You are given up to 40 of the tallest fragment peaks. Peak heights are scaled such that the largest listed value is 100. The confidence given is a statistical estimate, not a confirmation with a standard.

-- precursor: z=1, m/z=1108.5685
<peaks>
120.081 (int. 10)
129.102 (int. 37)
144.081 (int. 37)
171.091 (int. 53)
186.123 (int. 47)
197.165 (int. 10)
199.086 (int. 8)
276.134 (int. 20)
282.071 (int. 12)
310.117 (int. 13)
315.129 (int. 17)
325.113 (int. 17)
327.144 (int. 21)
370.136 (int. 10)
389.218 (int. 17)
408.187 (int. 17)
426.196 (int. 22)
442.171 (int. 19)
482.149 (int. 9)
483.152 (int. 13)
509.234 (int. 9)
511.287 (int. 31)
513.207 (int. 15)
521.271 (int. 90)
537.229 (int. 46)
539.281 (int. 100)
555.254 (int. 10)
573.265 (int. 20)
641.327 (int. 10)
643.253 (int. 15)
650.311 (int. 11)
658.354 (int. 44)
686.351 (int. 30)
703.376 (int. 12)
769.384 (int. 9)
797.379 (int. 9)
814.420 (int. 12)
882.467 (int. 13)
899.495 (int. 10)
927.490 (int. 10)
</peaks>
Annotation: {"b4": 426.196, "b5 +L": 539.281, "b6 +F": 686.351, "b7 +Q": 814.420, "b8 +L": 927.490, "b4-H2O": 408.187, "b5-H2O": 521.271, "b7-NH3": 797.379, "a5": 511.287, "a6": 658.354, "a8": 899.495, "int(LFQ)": 389.218, "immonium F": 120.081}
Putative peptide: (pyro)-QEGKLFQLY (prob. 0.99)
Theoretical neutral mass: 1107.5601 Da
Cleavages seen: 5 of 8
Protein match: Large ribosomal subunit protein mL41 (MRPL41, Q8IXM3)
Residues: 123-131
Organism: Homo sapiens

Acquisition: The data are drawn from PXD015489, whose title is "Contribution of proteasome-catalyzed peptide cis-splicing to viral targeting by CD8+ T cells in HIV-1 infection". Sample from Homo sapiens. Cells lysed, HLA-I complexes immunoprecipitated with W6/32, peptides acid-eluted, RP-HPLC fractionated (odd/even pools without beta2-microglobulin), label-free LC-MS/MS on Orbitrap Fusion Lumos with de novo sequencing. Sample conditions: strain: C8166; material: T cell line cells; treatment: uninfected; extract: HLA class I-bound peptides (W6/32 immunoprecipitation). Peptides analyzed as is, no protease digest. Instrument: Orbitrap Fusion Lumos.